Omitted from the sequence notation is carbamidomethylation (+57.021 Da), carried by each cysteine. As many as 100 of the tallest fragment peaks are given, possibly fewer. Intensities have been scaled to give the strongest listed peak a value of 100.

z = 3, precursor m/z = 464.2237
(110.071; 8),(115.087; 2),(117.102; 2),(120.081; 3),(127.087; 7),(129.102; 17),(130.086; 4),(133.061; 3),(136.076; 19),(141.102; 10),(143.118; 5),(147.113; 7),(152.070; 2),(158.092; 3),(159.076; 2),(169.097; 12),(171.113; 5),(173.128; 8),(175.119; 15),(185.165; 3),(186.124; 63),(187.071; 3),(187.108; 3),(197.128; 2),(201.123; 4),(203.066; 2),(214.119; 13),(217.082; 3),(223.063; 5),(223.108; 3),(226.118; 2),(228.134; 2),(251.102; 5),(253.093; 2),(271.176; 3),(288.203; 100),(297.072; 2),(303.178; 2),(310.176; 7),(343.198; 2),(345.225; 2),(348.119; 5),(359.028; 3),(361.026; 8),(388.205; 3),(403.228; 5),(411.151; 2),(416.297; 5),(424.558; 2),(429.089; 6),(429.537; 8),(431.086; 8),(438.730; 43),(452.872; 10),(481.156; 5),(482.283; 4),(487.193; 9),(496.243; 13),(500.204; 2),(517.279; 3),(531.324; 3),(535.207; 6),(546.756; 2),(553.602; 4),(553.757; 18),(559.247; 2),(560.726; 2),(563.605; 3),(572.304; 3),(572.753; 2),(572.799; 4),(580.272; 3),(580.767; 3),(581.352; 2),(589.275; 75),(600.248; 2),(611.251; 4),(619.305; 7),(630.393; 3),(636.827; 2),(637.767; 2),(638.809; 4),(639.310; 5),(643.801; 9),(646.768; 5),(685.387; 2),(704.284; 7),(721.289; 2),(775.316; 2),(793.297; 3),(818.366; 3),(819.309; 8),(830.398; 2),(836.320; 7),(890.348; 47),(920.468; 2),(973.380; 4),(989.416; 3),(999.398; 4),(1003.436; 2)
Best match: NVADDTRSEDLR
Match probability: 0.99
Modified residues: none
Error: +0.6 ppm
Matched intensity: 50%
Observed mass: 1389.649 Da
Peak annotations:
y(1): 175.119
y(2): 288.203
y(3): 403.228
y(5): 619.305
y(6)(2+): 388.205
y(7)(2+): 438.730
y(8)(2+): 496.243
y(9)(2+): 553.757
y(10)(2+): 589.275
y(11)(2+): 638.809
b(2): 214.119
y(1)-NH3: 158.092
y(2)-NH3: 271.176
y(10)-H2O(2+): 580.272
y(10)-NH3(2+): 580.767
a(2): 186.124
internal VA-CO: 143.118
internal AD-CO: 159.076
internal VA: 171.113
internal AD: 187.071
internal DT: 217.082
y(11)(2+) isotope: 639.310

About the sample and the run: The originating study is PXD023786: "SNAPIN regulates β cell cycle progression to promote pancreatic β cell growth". Species sampled: Mus musculus. Recorded for this sample: strain: Min6; material: pancreatic beta cell line cells; treatment: anti-Flag pull-down; extract: Flag immunoprecipitation eluate. Proteolytic enzyme: trypsin. Instrument: Orbitrap Fusion Lumos (fragmentation by HCD).